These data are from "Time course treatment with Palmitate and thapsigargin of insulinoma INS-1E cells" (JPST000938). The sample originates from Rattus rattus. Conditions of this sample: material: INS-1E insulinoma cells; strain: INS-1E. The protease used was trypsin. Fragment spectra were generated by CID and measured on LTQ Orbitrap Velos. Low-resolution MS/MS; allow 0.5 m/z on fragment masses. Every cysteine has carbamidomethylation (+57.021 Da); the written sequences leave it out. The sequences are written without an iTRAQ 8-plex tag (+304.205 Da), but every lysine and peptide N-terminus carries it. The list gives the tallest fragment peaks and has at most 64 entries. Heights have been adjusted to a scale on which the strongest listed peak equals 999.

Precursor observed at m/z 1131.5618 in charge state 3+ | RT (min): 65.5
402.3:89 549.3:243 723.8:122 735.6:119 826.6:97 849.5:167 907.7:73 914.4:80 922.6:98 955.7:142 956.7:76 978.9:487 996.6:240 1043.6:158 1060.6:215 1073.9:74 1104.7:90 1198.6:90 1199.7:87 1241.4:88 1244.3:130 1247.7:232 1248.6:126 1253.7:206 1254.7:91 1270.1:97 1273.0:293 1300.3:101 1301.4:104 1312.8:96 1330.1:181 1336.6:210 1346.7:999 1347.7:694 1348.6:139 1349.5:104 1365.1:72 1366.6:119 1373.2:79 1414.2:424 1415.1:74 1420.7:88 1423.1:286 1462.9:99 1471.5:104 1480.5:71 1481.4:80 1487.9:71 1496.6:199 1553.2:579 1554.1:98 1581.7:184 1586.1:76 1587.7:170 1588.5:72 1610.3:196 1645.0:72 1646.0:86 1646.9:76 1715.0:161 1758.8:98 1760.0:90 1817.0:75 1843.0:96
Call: GFAFVEYEVPEAAQLALEQM(ox)NSVM(ox)LGGR
Estimated confidence: 90%
Calculated mass: 3391.6735 Da
Precursor error: -2.9 ppm
Explained intensity: 63%
Bonds covered: 17 of 27
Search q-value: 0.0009
Source protein: Poly(U)-binding-splicing factor PUF60 (Puf60, Q9WV25)
Residues: 176-203
Measured neutral mass: 3391.664 Da
Residues the ladder does not order: G1-V5, Y7-E8, P10-A13, E18-Q19, G27-R28
Labelled peaks: b9 at 1346.7 | b9 iso1 at 1347.7 | b25^2 at 1553.2 | b15^2 at 978.9 | b23-H2O^2 at 1414.2 | b20^2 at 1273.0 | b23^2 at 1423.1 | y5 at 549.3 | y9 at 996.6 | b8 at 1247.7 | y11 at 1253.7 | b24^2 at 1496.6 | b26^2 at 1581.7 | b21^2 at 1330.1 | y8 at 849.5 | b13 at 1715.0 | b6 at 955.7 | b8 iso1 at 1248.6 | y12 at 1366.6 | b5 at 826.6 | b14 at 1843.0 | y11 iso1 at 1254.7 | y4 at 402.3 | y13-NH3 at 1420.7 | b22^2 at 1373.2 | b6 iso1 at 956.7 | y20^2 at 1073.9